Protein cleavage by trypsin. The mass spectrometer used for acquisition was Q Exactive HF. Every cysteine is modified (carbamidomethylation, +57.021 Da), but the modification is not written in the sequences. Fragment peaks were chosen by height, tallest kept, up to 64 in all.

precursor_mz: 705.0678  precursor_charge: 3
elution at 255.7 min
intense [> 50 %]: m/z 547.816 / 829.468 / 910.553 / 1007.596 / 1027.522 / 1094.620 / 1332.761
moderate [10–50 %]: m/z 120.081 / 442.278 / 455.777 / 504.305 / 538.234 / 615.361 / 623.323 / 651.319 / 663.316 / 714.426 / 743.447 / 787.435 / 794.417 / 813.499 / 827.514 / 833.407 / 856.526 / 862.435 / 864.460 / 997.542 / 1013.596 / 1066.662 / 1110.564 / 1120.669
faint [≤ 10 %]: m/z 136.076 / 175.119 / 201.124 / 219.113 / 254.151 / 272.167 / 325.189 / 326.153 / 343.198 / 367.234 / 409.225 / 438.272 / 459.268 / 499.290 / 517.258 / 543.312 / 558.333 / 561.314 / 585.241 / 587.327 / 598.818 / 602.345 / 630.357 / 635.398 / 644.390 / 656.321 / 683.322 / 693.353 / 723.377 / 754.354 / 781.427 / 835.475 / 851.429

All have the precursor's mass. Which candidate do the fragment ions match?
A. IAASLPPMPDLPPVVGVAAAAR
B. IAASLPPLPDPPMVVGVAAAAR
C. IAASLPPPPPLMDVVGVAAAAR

A, IAASLPPMPDLPPVVGVAAAAR. The counts of b and y ions that match are 15 for A, 8 for B and 8 for C.

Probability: 99%
Identified fragments: {"y11": 1007.60, "y10": 910.55, "y17²⁺": 829.47, "y14": 1332.76, "y7": 615.36, "y8": 714.43, "y11²⁺": 504.31, "internal PPMPDL": 651.32, "internal PPMPD": 538.23, "y12": 1120.67, "y9": 813.50, "y10²⁺": 455.78, "y1": 175.12, "b8": 781.43, "b4-H2O": 325.19, "y6": 558.33, "y5": 459.27, "b4": 343.20, "internal SL": 201.12, "internal PPM": 326.15, "b5-H2O": 438.27}